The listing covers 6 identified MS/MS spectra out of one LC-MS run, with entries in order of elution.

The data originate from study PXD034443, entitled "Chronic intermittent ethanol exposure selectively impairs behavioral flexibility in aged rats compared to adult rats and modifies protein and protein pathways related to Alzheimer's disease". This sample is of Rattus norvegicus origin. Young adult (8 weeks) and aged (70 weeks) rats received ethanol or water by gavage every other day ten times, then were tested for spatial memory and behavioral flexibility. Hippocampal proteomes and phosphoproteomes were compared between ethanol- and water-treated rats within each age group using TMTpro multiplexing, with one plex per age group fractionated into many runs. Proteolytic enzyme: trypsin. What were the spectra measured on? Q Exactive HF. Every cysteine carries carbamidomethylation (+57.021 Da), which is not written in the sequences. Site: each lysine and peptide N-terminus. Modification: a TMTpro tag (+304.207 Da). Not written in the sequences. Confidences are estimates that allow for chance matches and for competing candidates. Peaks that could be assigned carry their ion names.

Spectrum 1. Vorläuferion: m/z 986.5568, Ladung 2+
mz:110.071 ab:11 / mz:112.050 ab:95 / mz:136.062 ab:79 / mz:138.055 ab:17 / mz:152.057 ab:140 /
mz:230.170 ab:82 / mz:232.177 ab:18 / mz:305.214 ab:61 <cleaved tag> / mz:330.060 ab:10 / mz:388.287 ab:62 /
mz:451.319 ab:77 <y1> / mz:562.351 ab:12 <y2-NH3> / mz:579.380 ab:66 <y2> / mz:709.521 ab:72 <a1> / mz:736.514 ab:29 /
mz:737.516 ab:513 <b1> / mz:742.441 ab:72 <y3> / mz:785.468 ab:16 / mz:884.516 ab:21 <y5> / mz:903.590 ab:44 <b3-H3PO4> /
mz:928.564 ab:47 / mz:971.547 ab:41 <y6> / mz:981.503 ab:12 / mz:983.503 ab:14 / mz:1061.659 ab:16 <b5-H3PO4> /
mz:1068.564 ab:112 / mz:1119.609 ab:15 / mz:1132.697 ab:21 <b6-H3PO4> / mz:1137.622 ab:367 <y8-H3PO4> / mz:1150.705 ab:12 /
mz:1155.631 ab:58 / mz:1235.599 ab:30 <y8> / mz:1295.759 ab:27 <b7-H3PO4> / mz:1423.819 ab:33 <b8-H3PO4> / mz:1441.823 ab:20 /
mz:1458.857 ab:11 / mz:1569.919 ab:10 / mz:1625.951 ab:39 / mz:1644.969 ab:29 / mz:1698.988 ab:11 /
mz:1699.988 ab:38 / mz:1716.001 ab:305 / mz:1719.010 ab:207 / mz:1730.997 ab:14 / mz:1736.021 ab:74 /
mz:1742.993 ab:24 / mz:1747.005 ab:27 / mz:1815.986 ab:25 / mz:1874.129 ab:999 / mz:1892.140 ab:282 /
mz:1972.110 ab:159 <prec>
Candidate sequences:
  KPS(ph)SAAYQK | very high
Error: -1.1 ppm
Protein match: Syndecan-2 (Sdc2, P34900)
Organism: Rattus norvegicus
Observed mass: 1971.099 Da

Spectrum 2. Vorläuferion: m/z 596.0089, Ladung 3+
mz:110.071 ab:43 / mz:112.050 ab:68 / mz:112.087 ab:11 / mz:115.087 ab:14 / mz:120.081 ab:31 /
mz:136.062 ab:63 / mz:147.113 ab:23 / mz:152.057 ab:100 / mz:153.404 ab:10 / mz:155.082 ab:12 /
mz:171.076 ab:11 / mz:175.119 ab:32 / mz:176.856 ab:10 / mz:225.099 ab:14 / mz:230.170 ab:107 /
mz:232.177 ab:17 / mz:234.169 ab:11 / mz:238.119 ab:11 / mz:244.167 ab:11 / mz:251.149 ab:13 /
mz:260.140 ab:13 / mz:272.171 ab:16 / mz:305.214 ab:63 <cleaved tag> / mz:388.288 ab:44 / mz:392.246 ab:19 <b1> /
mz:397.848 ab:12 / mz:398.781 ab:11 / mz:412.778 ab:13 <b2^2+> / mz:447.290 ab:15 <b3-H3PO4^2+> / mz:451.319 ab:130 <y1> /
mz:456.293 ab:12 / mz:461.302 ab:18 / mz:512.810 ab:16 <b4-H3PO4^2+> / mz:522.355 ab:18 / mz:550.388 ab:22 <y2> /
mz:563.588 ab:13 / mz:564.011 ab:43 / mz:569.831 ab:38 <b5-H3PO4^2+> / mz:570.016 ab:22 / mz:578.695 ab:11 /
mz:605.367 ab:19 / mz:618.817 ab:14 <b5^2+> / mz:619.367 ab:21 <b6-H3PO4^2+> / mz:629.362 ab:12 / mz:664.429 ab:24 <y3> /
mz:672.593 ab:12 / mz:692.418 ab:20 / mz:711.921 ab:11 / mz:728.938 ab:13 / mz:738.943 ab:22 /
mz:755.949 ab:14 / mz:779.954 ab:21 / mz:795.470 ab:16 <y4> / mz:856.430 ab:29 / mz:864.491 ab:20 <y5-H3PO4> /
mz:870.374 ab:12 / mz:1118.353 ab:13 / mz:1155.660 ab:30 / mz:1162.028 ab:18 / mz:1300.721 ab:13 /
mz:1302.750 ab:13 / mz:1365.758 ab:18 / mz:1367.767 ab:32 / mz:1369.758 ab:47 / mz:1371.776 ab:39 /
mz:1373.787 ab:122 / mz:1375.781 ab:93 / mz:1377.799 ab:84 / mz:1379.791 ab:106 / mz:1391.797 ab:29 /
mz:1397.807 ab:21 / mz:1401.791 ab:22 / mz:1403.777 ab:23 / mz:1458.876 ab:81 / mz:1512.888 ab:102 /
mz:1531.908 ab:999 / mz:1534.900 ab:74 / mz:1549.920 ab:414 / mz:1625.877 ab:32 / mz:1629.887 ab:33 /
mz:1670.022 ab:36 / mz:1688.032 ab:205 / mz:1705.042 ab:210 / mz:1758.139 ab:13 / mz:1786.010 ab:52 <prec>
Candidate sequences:
  SKS(ph)MNVK | high
Error: +0.4 ppm
Protein match: Neuron navigator 3 (Nav3, A0A8I6ANV3)
Organism: Rattus norvegicus
Observed mass: 1785.005 Da

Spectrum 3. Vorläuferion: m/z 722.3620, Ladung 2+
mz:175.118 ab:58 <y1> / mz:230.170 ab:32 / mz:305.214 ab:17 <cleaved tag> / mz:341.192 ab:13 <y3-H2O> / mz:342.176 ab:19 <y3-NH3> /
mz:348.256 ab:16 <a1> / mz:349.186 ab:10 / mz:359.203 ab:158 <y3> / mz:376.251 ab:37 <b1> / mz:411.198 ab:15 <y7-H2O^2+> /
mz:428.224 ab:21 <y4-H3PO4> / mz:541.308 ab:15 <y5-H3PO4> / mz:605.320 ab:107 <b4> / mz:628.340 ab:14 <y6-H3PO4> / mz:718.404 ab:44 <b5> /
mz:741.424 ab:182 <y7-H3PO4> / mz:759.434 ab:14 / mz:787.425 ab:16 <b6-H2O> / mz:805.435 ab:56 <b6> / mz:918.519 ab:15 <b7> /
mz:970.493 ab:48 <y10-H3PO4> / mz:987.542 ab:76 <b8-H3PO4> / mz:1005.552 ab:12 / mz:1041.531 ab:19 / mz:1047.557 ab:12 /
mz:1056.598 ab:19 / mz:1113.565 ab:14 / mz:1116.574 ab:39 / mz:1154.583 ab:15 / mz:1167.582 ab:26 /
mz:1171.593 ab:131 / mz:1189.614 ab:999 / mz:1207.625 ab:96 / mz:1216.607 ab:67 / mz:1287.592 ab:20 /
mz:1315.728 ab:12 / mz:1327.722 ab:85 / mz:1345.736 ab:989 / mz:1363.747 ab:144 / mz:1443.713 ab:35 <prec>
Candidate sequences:
  AGGDLSLS(ph)PSR | very high
Error: +0.2 ppm
Protein match: Brain-enriched guanylate kinase-associated protein (Begain, O88881)
Organism: Rattus norvegicus
Observed mass: 1442.709 Da

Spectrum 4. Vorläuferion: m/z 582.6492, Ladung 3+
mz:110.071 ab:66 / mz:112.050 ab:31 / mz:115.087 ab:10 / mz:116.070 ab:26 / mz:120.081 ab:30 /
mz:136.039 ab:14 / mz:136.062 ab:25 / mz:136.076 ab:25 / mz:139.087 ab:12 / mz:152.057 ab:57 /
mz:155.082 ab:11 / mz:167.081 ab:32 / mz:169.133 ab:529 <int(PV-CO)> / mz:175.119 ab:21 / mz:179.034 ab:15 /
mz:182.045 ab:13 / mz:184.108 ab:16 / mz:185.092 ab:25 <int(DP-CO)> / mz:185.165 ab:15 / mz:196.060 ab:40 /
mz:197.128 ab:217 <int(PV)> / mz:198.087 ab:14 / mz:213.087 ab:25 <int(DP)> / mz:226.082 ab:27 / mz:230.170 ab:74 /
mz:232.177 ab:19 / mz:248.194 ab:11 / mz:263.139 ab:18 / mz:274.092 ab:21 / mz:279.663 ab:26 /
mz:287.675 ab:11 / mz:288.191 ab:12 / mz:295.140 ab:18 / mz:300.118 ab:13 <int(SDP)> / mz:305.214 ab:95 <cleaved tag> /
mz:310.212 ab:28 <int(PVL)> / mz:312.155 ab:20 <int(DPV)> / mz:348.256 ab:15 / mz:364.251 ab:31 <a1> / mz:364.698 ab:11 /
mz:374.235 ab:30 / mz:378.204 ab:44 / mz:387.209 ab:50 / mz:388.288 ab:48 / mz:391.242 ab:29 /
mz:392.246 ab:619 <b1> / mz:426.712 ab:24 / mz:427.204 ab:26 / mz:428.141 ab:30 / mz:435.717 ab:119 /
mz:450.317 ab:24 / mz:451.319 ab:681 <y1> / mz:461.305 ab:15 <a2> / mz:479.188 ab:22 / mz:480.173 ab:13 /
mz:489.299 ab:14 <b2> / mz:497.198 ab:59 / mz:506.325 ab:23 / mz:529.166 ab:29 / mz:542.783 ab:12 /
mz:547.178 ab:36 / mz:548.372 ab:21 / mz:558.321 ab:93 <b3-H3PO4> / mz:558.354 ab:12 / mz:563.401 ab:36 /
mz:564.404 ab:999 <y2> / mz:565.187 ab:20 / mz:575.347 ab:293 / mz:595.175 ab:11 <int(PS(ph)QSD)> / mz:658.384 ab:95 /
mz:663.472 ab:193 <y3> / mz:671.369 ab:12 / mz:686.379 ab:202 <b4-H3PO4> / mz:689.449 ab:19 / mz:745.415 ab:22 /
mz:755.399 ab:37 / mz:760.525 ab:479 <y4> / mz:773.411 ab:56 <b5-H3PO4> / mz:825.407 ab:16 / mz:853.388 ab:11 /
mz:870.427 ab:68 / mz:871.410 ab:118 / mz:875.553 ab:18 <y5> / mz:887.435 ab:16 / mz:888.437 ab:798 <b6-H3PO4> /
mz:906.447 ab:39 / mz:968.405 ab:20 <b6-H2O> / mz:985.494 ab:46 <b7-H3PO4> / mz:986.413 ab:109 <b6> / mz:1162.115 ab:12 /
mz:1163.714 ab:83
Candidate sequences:
  SPS(ph)QSDPVLK | very high
Error: +0.0 ppm
Observed mass: 1744.926 Da

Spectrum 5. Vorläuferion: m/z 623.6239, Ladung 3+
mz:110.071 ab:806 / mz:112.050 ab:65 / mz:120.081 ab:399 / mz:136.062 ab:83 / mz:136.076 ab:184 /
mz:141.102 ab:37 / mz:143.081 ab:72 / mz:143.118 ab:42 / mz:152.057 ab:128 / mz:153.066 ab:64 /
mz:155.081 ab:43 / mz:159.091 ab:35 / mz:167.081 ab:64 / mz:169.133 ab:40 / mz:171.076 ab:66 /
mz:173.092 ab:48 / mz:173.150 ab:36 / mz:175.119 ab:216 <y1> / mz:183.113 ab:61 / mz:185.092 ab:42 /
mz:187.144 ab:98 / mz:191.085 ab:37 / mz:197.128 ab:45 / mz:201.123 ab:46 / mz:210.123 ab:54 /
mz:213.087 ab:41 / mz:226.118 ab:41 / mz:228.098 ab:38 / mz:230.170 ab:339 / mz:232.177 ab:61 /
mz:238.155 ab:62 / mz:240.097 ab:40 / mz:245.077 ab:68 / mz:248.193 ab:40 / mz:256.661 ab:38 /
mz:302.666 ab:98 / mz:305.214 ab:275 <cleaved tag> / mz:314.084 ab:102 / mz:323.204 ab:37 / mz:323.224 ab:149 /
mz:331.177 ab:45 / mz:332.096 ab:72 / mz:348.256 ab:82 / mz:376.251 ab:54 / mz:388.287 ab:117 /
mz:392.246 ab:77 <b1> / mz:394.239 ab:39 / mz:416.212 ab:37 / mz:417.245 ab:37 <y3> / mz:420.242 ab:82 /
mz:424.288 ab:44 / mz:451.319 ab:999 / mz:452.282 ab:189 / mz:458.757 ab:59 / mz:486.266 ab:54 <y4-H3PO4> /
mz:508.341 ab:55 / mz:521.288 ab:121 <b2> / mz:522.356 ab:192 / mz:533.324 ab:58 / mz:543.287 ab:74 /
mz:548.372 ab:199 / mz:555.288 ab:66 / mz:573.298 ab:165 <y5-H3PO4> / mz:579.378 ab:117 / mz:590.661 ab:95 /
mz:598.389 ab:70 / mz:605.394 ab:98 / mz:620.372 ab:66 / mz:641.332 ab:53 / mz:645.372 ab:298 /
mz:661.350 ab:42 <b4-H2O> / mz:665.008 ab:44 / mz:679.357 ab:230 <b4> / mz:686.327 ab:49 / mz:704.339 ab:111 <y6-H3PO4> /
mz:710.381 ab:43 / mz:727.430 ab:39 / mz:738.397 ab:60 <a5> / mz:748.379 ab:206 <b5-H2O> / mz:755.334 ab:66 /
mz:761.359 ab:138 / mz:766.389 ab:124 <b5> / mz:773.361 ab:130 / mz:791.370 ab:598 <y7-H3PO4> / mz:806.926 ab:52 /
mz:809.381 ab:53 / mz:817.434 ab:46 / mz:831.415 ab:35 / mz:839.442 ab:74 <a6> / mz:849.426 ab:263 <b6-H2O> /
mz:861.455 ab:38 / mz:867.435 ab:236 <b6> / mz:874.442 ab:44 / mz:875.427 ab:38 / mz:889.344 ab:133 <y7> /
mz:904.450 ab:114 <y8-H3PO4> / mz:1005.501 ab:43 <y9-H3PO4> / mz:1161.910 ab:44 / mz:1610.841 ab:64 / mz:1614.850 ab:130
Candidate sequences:
  SETGSTISMSS(ph)LER | high
  SETGSTISMS(ph)SLER | very low
Too few site-determining ions to place the modification firmly.
Error: -3.2 ppm
Protein match: Adhesion G protein-coupled receptor B3 (Adgrb3, D4A831)
Organism: Rattus norvegicus
Observed mass: 1867.850 Da

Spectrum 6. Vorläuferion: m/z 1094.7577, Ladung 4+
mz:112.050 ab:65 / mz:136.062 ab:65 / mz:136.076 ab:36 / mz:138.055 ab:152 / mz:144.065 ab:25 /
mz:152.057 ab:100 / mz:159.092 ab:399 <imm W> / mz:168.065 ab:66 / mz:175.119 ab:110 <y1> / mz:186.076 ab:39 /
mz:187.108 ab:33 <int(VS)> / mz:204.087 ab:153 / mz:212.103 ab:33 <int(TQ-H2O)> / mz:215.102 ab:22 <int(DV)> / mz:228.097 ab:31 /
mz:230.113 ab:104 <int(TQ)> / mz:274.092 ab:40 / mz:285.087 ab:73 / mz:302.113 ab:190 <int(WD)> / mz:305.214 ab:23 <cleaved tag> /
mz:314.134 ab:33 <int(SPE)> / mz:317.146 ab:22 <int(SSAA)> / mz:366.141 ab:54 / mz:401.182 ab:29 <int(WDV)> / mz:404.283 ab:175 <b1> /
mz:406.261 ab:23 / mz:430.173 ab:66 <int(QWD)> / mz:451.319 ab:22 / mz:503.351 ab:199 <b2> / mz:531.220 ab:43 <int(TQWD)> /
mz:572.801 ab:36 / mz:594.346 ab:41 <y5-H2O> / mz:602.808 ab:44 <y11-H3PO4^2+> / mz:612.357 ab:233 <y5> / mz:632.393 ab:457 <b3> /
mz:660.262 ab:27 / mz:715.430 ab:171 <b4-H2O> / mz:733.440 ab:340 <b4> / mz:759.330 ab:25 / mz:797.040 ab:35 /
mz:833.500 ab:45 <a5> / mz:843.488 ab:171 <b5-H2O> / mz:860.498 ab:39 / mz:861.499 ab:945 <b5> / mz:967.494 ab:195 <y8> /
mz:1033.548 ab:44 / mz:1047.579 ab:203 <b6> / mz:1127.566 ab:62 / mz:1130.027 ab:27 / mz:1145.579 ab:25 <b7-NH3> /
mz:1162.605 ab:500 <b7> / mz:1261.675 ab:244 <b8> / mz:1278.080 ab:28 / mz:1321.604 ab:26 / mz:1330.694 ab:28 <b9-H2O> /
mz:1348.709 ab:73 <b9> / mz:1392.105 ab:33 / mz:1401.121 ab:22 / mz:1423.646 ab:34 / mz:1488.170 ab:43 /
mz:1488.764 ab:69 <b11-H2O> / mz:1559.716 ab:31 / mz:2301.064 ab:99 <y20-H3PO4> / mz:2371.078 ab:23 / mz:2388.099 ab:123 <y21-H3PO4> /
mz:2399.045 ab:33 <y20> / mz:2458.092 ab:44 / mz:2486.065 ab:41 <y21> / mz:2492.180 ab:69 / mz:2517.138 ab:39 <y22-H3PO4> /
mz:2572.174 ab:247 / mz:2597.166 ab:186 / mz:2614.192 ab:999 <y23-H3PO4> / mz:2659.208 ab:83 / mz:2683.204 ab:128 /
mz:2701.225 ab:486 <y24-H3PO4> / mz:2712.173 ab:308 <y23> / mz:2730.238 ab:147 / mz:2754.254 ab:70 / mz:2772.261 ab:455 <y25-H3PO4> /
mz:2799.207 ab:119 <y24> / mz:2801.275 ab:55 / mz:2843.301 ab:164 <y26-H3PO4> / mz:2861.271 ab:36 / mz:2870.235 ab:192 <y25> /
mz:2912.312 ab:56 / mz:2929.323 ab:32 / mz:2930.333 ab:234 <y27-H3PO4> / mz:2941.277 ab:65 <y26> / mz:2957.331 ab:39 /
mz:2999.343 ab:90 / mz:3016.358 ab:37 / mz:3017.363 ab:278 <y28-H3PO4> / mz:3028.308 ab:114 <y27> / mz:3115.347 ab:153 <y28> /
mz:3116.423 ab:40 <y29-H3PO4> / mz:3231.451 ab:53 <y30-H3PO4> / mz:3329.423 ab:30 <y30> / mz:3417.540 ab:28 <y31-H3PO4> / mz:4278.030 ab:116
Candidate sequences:
  VVETQWDVSSAASPESPQECARPEEPAS(ph)PEEPPSRR | very high
Error: -0.2 ppm
Protein match: Kelch repeat and BTB domain containing 11 (Kbtbd11, D4A5J1)
Organism: Rattus norvegicus
Observed mass: 4375.002 Da